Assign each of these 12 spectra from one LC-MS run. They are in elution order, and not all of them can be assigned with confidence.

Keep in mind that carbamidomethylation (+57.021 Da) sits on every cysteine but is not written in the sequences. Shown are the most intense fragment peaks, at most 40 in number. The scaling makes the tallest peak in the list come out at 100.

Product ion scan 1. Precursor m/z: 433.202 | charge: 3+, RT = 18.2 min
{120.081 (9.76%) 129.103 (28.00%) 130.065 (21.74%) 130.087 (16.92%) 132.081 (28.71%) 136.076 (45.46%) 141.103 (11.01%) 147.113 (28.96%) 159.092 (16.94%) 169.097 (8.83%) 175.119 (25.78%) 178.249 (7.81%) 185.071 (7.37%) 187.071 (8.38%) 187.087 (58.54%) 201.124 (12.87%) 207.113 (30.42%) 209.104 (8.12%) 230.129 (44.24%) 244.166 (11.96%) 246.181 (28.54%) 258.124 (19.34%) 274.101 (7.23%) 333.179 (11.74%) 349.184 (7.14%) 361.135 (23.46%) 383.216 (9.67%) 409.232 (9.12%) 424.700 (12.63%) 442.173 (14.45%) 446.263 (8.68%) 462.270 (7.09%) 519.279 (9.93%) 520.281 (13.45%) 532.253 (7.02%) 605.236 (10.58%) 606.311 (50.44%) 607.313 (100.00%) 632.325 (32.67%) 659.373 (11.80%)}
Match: unidentified

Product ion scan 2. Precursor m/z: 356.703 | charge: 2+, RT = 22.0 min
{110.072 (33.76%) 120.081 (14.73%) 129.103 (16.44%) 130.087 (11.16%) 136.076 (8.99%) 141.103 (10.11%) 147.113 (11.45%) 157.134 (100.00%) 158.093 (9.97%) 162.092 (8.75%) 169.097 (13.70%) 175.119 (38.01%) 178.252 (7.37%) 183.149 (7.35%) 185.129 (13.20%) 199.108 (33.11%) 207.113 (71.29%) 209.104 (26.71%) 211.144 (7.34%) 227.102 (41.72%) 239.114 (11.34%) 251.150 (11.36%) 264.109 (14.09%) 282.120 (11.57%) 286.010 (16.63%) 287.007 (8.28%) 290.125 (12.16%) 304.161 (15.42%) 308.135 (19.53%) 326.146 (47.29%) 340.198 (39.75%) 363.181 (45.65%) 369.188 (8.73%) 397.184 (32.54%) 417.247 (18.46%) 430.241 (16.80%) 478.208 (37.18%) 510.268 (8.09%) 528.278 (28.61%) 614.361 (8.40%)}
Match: unknown

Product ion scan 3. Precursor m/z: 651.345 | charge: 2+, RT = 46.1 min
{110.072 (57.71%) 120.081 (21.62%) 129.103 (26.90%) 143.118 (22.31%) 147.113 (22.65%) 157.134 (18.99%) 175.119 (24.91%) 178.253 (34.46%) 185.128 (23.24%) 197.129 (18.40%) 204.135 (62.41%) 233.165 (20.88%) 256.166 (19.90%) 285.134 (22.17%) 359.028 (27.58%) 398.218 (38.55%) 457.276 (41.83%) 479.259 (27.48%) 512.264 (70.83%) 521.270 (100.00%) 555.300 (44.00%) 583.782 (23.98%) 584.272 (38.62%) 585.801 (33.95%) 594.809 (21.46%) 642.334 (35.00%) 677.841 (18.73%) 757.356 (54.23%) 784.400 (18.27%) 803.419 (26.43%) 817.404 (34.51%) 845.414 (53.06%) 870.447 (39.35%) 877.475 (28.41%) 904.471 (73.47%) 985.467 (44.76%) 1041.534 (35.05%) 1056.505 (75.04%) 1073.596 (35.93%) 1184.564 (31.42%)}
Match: IFHTDAVQSVGK, probability 99%
Formula: C58H92N16O18
Theoretical neutral mass: 1300.6776 Da
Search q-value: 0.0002
Termini: one end was not made by the enzyme
What each peak is:
{110.072 (57.71%) [Imm-H] 120.081 (21.62%) [Imm-F] 129.103 (26.90%) [y1-H2O] 143.118 (22.31%) [?] 147.113 (22.65%) [y1] 157.134 (18.99%) [?] 175.119 (24.91%) [?] 178.253 (34.46%) [?] 185.128 (23.24%) [?] 197.129 (18.40%) [?] 204.135 (62.41%) [y2] 233.165 (20.88%) [a2] 256.166 (19.90%) [?] 285.134 (22.17%) [internal-FH] 359.028 (27.58%) [?] 398.218 (38.55%) [b3] 457.276 (41.83%) [?] 479.259 (27.48%) [?] 512.264 (70.83%) [y10-H2O++] 521.270 (100.00%) [y10++] 555.300 (44.00%) [?] 583.782 (23.98%) [?] 584.272 (38.62%) [?] 585.801 (33.95%) [y11-H2O++] 594.809 (21.46%) [y11++] 642.334 (35.00%) [?] 677.841 (18.73%) [?] 757.356 (54.23%) [?] 784.400 (18.27%) [b7] 803.419 (26.43%) [?] 817.404 (34.51%) [?] 845.414 (53.06%) [?] 870.447 (39.35%) [?] 877.475 (28.41%) [?] 904.471 (73.47%) [y9] 985.467 (44.76%) [?] 1041.534 (35.05%) [y10] 1056.505 (75.04%) [?] 1073.596 (35.93%) [?] 1184.564 (31.42%) [?]}

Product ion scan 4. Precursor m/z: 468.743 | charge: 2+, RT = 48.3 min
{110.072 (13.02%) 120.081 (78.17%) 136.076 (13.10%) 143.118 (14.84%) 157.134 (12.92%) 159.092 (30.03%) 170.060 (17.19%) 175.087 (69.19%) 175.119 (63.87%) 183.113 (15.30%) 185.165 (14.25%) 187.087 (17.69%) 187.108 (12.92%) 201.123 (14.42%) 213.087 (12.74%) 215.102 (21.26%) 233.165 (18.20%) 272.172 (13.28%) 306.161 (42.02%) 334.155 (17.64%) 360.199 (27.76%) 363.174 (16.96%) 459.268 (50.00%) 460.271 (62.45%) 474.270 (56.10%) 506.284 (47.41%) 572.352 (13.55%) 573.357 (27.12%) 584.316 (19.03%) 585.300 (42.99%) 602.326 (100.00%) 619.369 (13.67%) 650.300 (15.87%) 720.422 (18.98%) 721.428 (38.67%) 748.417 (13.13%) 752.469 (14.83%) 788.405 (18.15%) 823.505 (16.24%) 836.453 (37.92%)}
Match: FWQAIDR selected as M+1, probability 95%
Formula: C44H62N12O11
Theoretical neutral mass: 934.4661 Da
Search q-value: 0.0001
What each peak is:
{110.072 (13.02%) [?] 120.081 (78.17%) [Imm-F] 136.076 (13.10%) [?] 143.118 (14.84%) [?] 157.134 (12.92%) [?] 159.092 (30.03%) [Imm-W] 170.060 (17.19%) [?] 175.087 (69.19%) [?] 175.119 (63.87%) [y1] 183.113 (15.30%) [?] 185.165 (14.25%) [?] 187.087 (17.69%) [?] 187.108 (12.92%) [?] 201.123 (14.42%) [?] 213.087 (12.74%) [?] 215.102 (21.26%) [?] 233.165 (18.20%) [?] 272.172 (13.28%) [?] 306.161 (42.02%) [a2] 334.155 (17.64%) [b2] 360.199 (27.76%) [?] 363.174 (16.96%) [?] 459.268 (50.00%) [?] 460.271 (62.45%) [?] 474.270 (56.10%) [y4] 506.284 (47.41%) [?] 572.352 (13.55%) [?] 573.357 (27.12%) [?] 584.316 (19.03%) [y5-H2O] 585.300 (42.99%) [y5-NH3] 602.326 (100.00%) [y5] 619.369 (13.67%) [?] 650.300 (15.87%) [?] 720.422 (18.98%) [?] 721.428 (38.67%) [?] 748.417 (13.13%) [?] 752.469 (14.83%) [?] 788.405 (18.15%) [y6] 823.505 (16.24%) [?] 836.453 (37.92%) [?]}

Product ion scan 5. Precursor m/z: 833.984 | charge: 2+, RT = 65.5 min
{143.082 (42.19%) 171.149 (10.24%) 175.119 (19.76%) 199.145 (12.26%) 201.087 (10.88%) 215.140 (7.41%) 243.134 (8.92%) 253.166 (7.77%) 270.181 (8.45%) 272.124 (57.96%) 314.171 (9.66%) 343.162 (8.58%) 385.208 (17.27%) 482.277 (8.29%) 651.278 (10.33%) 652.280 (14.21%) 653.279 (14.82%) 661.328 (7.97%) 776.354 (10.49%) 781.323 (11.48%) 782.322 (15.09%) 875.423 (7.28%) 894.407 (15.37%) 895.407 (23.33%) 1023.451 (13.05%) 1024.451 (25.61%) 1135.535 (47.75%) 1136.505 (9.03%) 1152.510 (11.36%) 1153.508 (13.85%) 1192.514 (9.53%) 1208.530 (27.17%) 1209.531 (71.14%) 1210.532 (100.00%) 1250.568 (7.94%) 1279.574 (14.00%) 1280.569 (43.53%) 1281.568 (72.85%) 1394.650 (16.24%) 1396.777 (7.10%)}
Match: LRPDLLAPGSALVSTR selected as M+1, probability 60%
What each peak is:
{143.082 (42.19%) [?] 171.149 (10.24%) [?] 175.119 (19.76%) [y1] 199.145 (12.26%) [?] 201.087 (10.88%) [?] 215.140 (7.41%) [?] 243.134 (8.92%) [?] 253.166 (7.77%) [b2-NH3] 270.181 (8.45%) [?] 272.124 (57.96%) [?] 314.171 (9.66%) [?] 343.162 (8.58%) [?] 385.208 (17.27%) [?] 482.277 (8.29%) [b4] 651.278 (10.33%) [?] 652.280 (14.21%) [?] 653.279 (14.82%) [?] 661.328 (7.97%) [?] 776.354 (10.49%) [?] 781.323 (11.48%) [?] 782.322 (15.09%) [?] 875.423 (7.28%) [?] 894.407 (15.37%) [?] 895.407 (23.33%) [?] 1023.451 (13.05%) [?] 1024.451 (25.61%) [?] 1135.535 (47.75%) [?] 1136.505 (9.03%) [?] 1152.510 (11.36%) [?] 1153.508 (13.85%) [?] 1192.514 (9.53%) [?] 1208.530 (27.17%) [?] 1209.531 (71.14%) [?] 1210.532 (100.00%) [?] 1250.568 (7.94%) [?] 1279.574 (14.00%) [?] 1280.569 (43.53%) [?] 1281.568 (72.85%) [?] 1394.650 (16.24%) [?] 1396.777 (7.10%) [y14]}

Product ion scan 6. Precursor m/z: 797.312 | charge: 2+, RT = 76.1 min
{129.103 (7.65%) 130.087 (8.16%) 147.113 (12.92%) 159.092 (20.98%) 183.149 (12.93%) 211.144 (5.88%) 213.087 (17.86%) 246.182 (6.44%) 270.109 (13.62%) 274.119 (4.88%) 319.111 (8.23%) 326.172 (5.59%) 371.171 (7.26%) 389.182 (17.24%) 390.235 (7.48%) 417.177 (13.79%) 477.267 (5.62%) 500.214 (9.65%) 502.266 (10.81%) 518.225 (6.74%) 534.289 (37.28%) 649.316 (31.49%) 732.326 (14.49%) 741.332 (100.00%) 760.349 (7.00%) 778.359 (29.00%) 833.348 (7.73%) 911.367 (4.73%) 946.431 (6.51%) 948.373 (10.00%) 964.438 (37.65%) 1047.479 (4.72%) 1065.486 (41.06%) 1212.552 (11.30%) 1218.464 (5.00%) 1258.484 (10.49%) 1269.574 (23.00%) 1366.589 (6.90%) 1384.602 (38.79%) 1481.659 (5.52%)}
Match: MGEVHDGNATMDWM, probability 60%
What each peak is:
{129.103 (7.65%) [?] 130.087 (8.16%) [?] 147.113 (12.92%) [?] 159.092 (20.98%) [Imm-W] 183.149 (12.93%) [?] 211.144 (5.88%) [?] 213.087 (17.86%) [?] 246.182 (6.44%) [?] 270.109 (13.62%) [?] 274.119 (4.88%) [?] 319.111 (8.23%) [?] 326.172 (5.59%) [?] 371.171 (7.26%) [?] 389.182 (17.24%) [a4] 390.235 (7.48%) [?] 417.177 (13.79%) [b4] 477.267 (5.62%) [?] 500.214 (9.65%) [?] 502.266 (10.81%) [?] 518.225 (6.74%) [?] 534.289 (37.28%) [?] 649.316 (31.49%) [?] 732.326 (14.49%) [?] 741.332 (100.00%) [?] 760.349 (7.00%) [?] 778.359 (29.00%) [?] 833.348 (7.73%) [?] 911.367 (4.73%) [b9] 946.431 (6.51%) [?] 948.373 (10.00%) [?] 964.438 (37.65%) [?] 1047.479 (4.72%) [?] 1065.486 (41.06%) [?] 1212.552 (11.30%) [?] 1218.464 (5.00%) [?] 1258.484 (10.49%) [b12] 1269.574 (23.00%) [?] 1366.589 (6.90%) [?] 1384.602 (38.79%) [?] 1481.659 (5.52%) [?]}

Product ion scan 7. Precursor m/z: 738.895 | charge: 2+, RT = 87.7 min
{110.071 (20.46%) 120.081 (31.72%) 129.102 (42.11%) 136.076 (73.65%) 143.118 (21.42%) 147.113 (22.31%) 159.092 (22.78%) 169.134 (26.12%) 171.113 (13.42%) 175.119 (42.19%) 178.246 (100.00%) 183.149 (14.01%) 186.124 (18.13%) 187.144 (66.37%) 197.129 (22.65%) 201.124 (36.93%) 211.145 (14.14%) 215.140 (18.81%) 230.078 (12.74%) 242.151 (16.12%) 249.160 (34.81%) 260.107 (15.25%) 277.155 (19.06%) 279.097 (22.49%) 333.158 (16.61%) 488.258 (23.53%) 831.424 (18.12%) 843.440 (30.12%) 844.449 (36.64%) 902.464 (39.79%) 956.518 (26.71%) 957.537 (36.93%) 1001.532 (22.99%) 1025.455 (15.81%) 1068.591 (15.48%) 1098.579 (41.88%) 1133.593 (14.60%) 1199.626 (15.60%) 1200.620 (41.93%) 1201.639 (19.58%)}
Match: YLGWLNQLGQQR selected as M+1, probability 80%
What each peak is:
{110.071 (20.46%) [?] 120.081 (31.72%) [?] 129.102 (42.11%) [?] 136.076 (73.65%) [Imm-Y] 143.118 (21.42%) [?] 147.113 (22.31%) [?] 159.092 (22.78%) [Imm-W] 169.134 (26.12%) [?] 171.113 (13.42%) [?] 175.119 (42.19%) [y1] 178.246 (100.00%) [?] 183.149 (14.01%) [?] 186.124 (18.13%) [?] 187.144 (66.37%) [?] 197.129 (22.65%) [?] 201.124 (36.93%) [?] 211.145 (14.14%) [?] 215.140 (18.81%) [?] 230.078 (12.74%) [?] 242.151 (16.12%) [?] 249.160 (34.81%) [a2] 260.107 (15.25%) [?] 277.155 (19.06%) [b2] 279.097 (22.49%) [?] 333.158 (16.61%) [?] 488.258 (23.53%) [y4] 831.424 (18.12%) [?] 843.440 (30.12%) [y7] 844.449 (36.64%) [y7 iso1] 902.464 (39.79%) [?] 956.518 (26.71%) [y8] 957.537 (36.93%) [?] 1001.532 (22.99%) [?] 1025.455 (15.81%) [?] 1068.591 (15.48%) [?] 1098.579 (41.88%) [?] 1133.593 (14.60%) [?] 1199.626 (15.60%) [y10] 1200.620 (41.93%) [y10 iso1] 1201.639 (19.58%) [?]}

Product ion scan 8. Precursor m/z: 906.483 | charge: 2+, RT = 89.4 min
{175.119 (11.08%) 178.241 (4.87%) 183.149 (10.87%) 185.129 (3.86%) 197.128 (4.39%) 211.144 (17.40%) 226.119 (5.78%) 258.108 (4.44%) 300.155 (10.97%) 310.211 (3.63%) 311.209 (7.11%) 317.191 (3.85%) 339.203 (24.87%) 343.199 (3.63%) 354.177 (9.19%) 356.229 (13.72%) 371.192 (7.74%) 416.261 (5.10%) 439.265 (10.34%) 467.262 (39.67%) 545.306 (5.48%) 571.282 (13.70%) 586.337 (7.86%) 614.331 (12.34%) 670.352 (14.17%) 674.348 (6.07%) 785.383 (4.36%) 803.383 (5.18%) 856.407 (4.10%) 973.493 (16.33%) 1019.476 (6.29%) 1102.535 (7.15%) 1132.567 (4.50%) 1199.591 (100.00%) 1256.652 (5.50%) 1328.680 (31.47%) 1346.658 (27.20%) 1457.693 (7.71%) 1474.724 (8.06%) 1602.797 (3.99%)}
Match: LADALPVLYADVPPSDR, probability 99%
Formula: C82H130N20O26
Theoretical neutral mass: 1810.9465 Da
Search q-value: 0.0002
What each peak is:
{175.119 (11.08%) [y1] 178.241 (4.87%) [?] 183.149 (10.87%) [?] 185.129 (3.86%) [b2] 197.128 (4.39%) [?] 211.144 (17.40%) [?] 226.119 (5.78%) [?] 258.108 (4.44%) [internal-ADA] 300.155 (10.97%) [b3] 310.211 (3.63%) [internal-LPV] 311.209 (7.11%) [?] 317.191 (3.85%) [?] 339.203 (24.87%) [?] 343.199 (3.63%) [a4] 354.177 (9.19%) [?] 356.229 (13.72%) [?] 371.192 (7.74%) [b4] 416.261 (5.10%) [?] 439.265 (10.34%) [?] 467.262 (39.67%) [?] 545.306 (5.48%) [?] 571.282 (13.70%) [y5] 586.337 (7.86%) [?] 614.331 (12.34%) [?] 670.352 (14.17%) [y6] 674.348 (6.07%) [?] 785.383 (4.36%) [y7] 803.383 (5.18%) [?] 856.407 (4.10%) [y8] 973.493 (16.33%) [?] 1019.476 (6.29%) [y9] 1102.535 (7.15%) [?] 1132.567 (4.50%) [y10] 1199.591 (100.00%) [?] 1256.652 (5.50%) [?] 1328.680 (31.47%) [y12] 1346.658 (27.20%) [?] 1457.693 (7.71%) [?] 1474.724 (8.06%) [?] 1602.797 (3.99%) [?]}

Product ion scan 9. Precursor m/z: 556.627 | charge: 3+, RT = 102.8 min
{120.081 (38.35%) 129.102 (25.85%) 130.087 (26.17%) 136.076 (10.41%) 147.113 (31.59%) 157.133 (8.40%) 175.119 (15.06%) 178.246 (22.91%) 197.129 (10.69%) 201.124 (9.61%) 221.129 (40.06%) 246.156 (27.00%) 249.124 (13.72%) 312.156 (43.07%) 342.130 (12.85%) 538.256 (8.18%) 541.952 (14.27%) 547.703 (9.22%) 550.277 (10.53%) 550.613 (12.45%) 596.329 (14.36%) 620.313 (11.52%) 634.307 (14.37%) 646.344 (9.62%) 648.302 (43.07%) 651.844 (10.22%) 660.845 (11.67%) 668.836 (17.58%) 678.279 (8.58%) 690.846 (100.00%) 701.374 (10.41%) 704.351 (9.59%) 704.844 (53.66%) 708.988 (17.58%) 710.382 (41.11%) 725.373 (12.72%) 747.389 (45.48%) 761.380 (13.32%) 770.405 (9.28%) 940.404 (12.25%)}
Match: TFVEVGPGNVLSGLIK with a calcium ion in place of two protons (+37.947 Da) (unlocalised), probability 35%
What each peak is:
{120.081 (38.35%) [Imm-F] 129.102 (25.85%) [y1-H2O] 130.087 (26.17%) [y1-NH3] 136.076 (10.41%) [?] 147.113 (31.59%) [y1] 157.133 (8.40%) [?] 175.119 (15.06%) [?] 178.246 (22.91%) [?] 197.129 (10.69%) [?] 201.124 (9.61%) [?] 221.129 (40.06%) [a2] 246.156 (27.00%) [?] 249.124 (13.72%) [b2] 312.156 (43.07%) [?] 342.130 (12.85%) [?] 538.256 (8.18%) [?] 541.952 (14.27%) [?] 547.703 (9.22%) [?] 550.277 (10.53%) [?] 550.613 (12.45%) [?] 596.329 (14.36%) [?] 620.313 (11.52%) [?] 634.307 (14.37%) [?] 646.344 (9.62%) [?] 648.302 (43.07%) [?] 651.844 (10.22%) [y13-H2O++] 660.845 (11.67%) [y13++] 668.836 (17.58%) [?] 678.279 (8.58%) [?] 690.846 (100.00%) [?] 701.374 (10.41%) [y14-H2O++] 704.351 (9.59%) [?] 704.844 (53.66%) [?] 708.988 (17.58%) [?] 710.382 (41.11%) [y14++] 725.373 (12.72%) [?] 747.389 (45.48%) [?] 761.380 (13.32%) [?] 770.405 (9.28%) [?] 940.404 (12.25%) [?]}

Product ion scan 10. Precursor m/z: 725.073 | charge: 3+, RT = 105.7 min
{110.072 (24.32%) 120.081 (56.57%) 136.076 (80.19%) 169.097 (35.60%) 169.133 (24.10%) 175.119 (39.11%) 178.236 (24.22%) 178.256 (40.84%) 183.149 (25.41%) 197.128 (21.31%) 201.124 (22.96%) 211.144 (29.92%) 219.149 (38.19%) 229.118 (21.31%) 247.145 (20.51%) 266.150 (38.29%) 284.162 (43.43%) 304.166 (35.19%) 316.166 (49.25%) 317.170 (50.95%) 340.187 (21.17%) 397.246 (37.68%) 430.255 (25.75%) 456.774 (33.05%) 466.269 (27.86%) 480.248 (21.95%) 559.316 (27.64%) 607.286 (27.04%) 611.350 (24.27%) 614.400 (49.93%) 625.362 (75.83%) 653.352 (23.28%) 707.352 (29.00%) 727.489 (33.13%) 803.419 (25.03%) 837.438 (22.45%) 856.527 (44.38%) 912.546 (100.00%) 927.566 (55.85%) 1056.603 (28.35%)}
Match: VFGIVSMSPVATAPLELEAIK selected as M+1, probability 45%
What each peak is:
{110.072 (24.32%) [?] 120.081 (56.57%) [Imm-F] 136.076 (80.19%) [?] 169.097 (35.60%) [?] 169.133 (24.10%) [?] 175.119 (39.11%) [?] 178.236 (24.22%) [?] 178.256 (40.84%) [?] 183.149 (25.41%) [?] 197.128 (21.31%) [?] 201.124 (22.96%) [?] 211.144 (29.92%) [?] 219.149 (38.19%) [a2] 229.118 (21.31%) [?] 247.145 (20.51%) [b2] 266.150 (38.29%) [internal-SPV-H2O] 284.162 (43.43%) [internal-SPV] 304.166 (35.19%) [b3] 316.166 (49.25%) [?] 317.170 (50.95%) [?] 340.187 (21.17%) [internal-PLE] 397.246 (37.68%) [?] 430.255 (25.75%) [?] 456.774 (33.05%) [y8++] 466.269 (27.86%) [?] 480.248 (21.95%) [?] 559.316 (27.64%) [?] 607.286 (27.04%) [?] 611.350 (24.27%) [?] 614.400 (49.93%) [?] 625.362 (75.83%) [?] 653.352 (23.28%) [internal-PLELEA] 707.352 (29.00%) [?] 727.489 (33.13%) [?] 803.419 (25.03%) [b8-H2O] 837.438 (22.45%) [?] 856.527 (44.38%) [?] 912.546 (100.00%) [y8] 927.566 (55.85%) [?] 1056.603 (28.35%) [?]}

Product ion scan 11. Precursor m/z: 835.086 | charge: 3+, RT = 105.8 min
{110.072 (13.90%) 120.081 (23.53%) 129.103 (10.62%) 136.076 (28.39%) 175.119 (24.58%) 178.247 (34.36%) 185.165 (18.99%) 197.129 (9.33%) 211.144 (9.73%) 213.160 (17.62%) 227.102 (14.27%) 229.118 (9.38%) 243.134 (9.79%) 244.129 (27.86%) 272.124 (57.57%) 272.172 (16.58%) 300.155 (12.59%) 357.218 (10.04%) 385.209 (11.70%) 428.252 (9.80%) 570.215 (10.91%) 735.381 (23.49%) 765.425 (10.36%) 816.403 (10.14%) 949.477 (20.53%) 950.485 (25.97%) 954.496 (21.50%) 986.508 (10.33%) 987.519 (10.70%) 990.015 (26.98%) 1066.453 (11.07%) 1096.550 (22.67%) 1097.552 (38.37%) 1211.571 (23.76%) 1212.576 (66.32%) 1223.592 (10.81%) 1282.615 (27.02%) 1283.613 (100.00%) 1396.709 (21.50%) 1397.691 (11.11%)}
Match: VIVSM[Oxidation]GSSCEVIEETVNYLVEK selected as M+2, probability 45%
What each peak is:
{110.072 (13.90%) [?] 120.081 (23.53%) [?] 129.103 (10.62%) [y1-H2O] 136.076 (28.39%) [Imm-Y] 175.119 (24.58%) [?] 178.247 (34.36%) [?] 185.165 (18.99%) [a2] 197.129 (9.33%) [?] 211.144 (9.73%) [?] 213.160 (17.62%) [b2] 227.102 (14.27%) [?] 229.118 (9.38%) [?] 243.134 (9.79%) [?] 244.129 (27.86%) [?] 272.124 (57.57%) [?] 272.172 (16.58%) [?] 300.155 (12.59%) [?] 357.218 (10.04%) [y3-H2O] 385.209 (11.70%) [?] 428.252 (9.80%) [?] 570.215 (10.91%) [?] 735.381 (23.49%) [?] 765.425 (10.36%) [y6] 816.403 (10.14%) [?] 949.477 (20.53%) [?] 950.485 (25.97%) [?] 954.496 (21.50%) [?] 986.508 (10.33%) [?] 987.519 (10.70%) [?] 990.015 (26.98%) [?] 1066.453 (11.07%) [b10] 1096.550 (22.67%) [?] 1097.552 (38.37%) [?] 1211.571 (23.76%) [?] 1212.576 (66.32%) [?] 1223.592 (10.81%) [y10] 1282.615 (27.02%) [?] 1283.613 (100.00%) [?] 1396.709 (21.50%) [?] 1397.691 (11.11%) [?]}

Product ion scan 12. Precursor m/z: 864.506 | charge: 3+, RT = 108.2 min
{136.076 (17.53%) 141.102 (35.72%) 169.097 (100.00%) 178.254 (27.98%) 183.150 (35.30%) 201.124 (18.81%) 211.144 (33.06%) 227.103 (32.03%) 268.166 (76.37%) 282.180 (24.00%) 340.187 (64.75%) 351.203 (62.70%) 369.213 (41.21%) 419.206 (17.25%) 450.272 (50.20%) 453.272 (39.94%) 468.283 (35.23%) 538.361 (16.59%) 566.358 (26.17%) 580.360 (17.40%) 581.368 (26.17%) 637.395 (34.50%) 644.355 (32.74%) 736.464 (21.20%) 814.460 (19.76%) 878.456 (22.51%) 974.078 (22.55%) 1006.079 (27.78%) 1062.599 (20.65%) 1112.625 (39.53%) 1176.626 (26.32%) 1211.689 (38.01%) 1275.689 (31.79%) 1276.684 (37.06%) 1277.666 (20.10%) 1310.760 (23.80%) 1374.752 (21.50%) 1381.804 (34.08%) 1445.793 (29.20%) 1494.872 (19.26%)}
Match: PAVTVLPELLLAVVNALSFPKPM[Oxidation]R, probability 99%
Formula: C121H203N29O31S
Theoretical neutral mass: 2590.4921 Da
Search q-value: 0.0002
What each peak is:
{136.076 (17.53%) [?] 141.102 (35.72%) [a2] 169.097 (100.00%) [b2] 178.254 (27.98%) [?] 183.150 (35.30%) [internal-LP-CO] 201.124 (18.81%) [internal-VT] 211.144 (33.06%) [internal-LP] 227.103 (32.03%) [internal-PE] 268.166 (76.37%) [b3] 282.180 (24.00%) [?] 340.187 (64.75%) [internal-LPE] 351.203 (62.70%) [b4-H2O] 369.213 (41.21%) [b4] 419.206 (17.25%) [y3] 450.272 (50.20%) [b5-H2O] 453.272 (39.94%) [internal-LPEL] 468.283 (35.23%) [b5] 538.361 (16.59%) [?] 566.358 (26.17%) [internal-PELLL] 580.360 (17.40%) [y5-CH4SO] 581.368 (26.17%) [b6] 637.395 (34.50%) [internal-PELLLA] 644.355 (32.74%) [y5] 736.464 (21.20%) [?] 814.460 (19.76%) [y7-CH4SO] 878.456 (22.51%) [y7] 974.078 (22.55%) [y18-CH4SO++] 1006.079 (27.78%) [y18++] 1062.599 (20.65%) [?] 1112.625 (39.53%) [y10-CH4SO] 1176.626 (26.32%) [y10] 1211.689 (38.01%) [y11-CH4SO] 1275.689 (31.79%) [y11] 1276.684 (37.06%) [y11 iso1] 1277.666 (20.10%) [?] 1310.760 (23.80%) [y12-CH4SO] 1374.752 (21.50%) [y12] 1381.804 (34.08%) [y13-CH4SO] 1445.793 (29.20%) [y13] 1494.872 (19.26%) [y14-CH4SO]}

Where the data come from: The specimen is from Moorella thermoacetica ATCC 39073. Conditions of this sample: strain: ATCC 39073. Enzyme: trypsin. The mass spectrometer used was Orbitrap Fusion Lumos, with HCD as the fragmentation method.